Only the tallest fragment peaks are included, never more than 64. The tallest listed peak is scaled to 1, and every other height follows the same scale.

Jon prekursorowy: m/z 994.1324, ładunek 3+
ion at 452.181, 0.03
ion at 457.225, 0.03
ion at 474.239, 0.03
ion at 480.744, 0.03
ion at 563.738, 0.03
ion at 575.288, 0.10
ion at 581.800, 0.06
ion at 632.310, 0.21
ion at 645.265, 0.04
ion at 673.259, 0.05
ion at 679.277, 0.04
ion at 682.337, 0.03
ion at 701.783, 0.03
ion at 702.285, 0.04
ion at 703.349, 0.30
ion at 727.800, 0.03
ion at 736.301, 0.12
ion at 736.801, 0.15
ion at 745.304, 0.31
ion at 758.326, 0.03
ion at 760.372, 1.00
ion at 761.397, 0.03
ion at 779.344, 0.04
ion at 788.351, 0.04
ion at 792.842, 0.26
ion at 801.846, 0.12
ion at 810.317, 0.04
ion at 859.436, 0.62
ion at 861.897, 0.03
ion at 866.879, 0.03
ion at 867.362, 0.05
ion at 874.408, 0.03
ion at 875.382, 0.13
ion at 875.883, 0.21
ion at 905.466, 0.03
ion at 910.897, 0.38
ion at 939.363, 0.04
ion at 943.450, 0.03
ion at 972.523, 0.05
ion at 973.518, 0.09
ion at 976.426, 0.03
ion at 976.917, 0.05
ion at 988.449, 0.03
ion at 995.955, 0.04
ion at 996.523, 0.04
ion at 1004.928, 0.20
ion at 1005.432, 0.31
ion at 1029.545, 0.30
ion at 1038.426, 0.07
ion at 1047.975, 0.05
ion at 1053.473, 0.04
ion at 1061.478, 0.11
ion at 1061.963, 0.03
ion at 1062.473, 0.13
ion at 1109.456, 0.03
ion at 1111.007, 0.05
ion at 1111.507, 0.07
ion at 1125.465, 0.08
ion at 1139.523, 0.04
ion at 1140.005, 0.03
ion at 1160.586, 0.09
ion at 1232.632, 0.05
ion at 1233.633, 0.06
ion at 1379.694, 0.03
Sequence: FSHDADHEVSYNSIFAMGIVGAGTNNAR
Match confidence: 0.99
Modifications: none | Mass error: +6.2 ppm | Explained intensity: 82% | Cleavages seen: 18 of 27 | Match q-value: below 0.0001 | Neutral mass: 2979.375 Da | Residues the ladder does not order: F1-D6, Y11-N12, N25-R28
Peak labels: 760.372: y8 | 859.436: y9 | 910.897: b16++ | 745.304: b13++ | 1005.432: b18++ isotope | 703.349: y7 | 1029.545: y11 | 792.842: b14-H2O++ | 632.310: y6 | 875.883: b15++ isotope | 1004.928: b18++ | 736.801: b13-NH3++ | 875.382: b15++ | 736.301: b13-H2O++ | 801.846: b14++ | 1061.478: b19++ | 575.288: y5 | 1160.586: y12 | 1125.465: b10 | 1038.426: b9 | 1111.507: b20++ isotope | 673.259: b6 | 972.523: y10 | 1111.007: b20++ | 702.285: b12++ isotope | 645.265: a6 | 810.317: b7 | 1139.523: b21++ | 939.363: b8 | 452.181: internal-SYNS | 866.879: b15-NH3++ | 976.426: b17++ | 988.449: precursor-NH3+++ | 474.239: y4 | 701.783: b12++

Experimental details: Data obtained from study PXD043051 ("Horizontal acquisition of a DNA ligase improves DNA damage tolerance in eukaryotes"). The analysed material came from Adineta vaga. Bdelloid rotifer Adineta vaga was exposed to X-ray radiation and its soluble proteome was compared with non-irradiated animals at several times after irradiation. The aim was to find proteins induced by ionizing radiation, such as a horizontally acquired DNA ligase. Sample conditions: material: whole animal soluble protein extract. Proteins were cut into peptides with trypsin. Instrument | timsTOF Pro.